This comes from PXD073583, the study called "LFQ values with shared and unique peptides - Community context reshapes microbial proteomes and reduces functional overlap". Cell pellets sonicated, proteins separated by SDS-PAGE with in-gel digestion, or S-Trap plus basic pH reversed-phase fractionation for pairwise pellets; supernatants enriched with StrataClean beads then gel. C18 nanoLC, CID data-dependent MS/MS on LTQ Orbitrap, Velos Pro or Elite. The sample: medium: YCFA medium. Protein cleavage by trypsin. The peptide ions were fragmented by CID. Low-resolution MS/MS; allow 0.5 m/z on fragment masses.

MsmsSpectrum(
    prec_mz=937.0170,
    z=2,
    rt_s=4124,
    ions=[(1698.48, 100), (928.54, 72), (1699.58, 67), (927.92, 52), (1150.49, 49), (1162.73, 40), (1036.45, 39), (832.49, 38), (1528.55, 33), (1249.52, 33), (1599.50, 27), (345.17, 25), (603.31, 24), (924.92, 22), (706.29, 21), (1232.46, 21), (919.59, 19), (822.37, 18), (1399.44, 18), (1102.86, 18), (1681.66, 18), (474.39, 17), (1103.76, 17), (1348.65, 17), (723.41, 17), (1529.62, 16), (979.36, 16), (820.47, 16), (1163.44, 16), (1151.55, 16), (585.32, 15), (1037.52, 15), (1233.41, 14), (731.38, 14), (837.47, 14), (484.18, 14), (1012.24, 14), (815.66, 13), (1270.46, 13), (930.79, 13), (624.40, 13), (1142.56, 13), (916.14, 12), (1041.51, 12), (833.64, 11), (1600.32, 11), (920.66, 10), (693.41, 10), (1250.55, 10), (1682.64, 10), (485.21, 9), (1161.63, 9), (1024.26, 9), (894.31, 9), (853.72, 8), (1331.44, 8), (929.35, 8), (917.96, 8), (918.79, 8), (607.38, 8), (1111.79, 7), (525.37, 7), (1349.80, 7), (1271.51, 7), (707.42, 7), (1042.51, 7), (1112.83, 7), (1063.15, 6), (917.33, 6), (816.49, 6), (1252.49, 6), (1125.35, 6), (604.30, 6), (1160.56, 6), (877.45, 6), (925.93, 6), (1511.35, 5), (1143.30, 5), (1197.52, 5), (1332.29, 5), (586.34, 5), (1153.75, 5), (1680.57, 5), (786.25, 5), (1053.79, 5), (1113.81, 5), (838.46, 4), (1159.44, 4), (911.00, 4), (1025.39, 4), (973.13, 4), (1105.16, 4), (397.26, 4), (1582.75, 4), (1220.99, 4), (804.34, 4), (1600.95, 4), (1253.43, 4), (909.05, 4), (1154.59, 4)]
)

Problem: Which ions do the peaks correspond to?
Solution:
y3 +AVR	345.17
y5 +EE	603.31
y7 +TQ	832.49
y8 +F	979.36
y9 +G	1036.45
y10 +N	1150.49
y11 +V	1249.52
y12 +V	1348.65
b5	525.37
b6 +V	624.40
b7 +V	723.41
b8 +N	837.47
b10 +GF	1041.51
b11 +T	1142.56
b14 +QEE	1528.55
y5-H2O	585.32
b6-NH3	607.38
b7-NH3	706.29
b8-NH3	820.47
b9-NH3	877.45
b15-NH3	1582.75
y6 or y13(2+)	731.38
prec-H2O(2+)	927.92
y5-H2O isotope	586.34
y5 isotope	604.30
b7-NH3 isotope	707.42
y7 isotope	833.64
b8 isotope	838.46
y9 isotope	1037.52
b10 isotope	1042.51
y10 isotope	1151.55
y11 isotope	1250.55
y12 isotope	1349.80
b14 isotope	1529.62

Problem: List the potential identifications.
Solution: LANLLVVNGFTQEEAVR (confidence 99%)

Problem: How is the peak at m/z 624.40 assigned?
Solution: m/z 624.40 represents b6, namely the first 6 residues (LANLLV), charge 1+.

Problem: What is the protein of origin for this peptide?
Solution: Putative endopeptidase (SAMN02745229_03745, A0A1M6EM26, Butyrivibrio fibrisolvens), residues 216 to 232.

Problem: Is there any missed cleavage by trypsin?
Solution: None were missed.

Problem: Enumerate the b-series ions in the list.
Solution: b5, b6, b7, b8, b10, b11 and b14.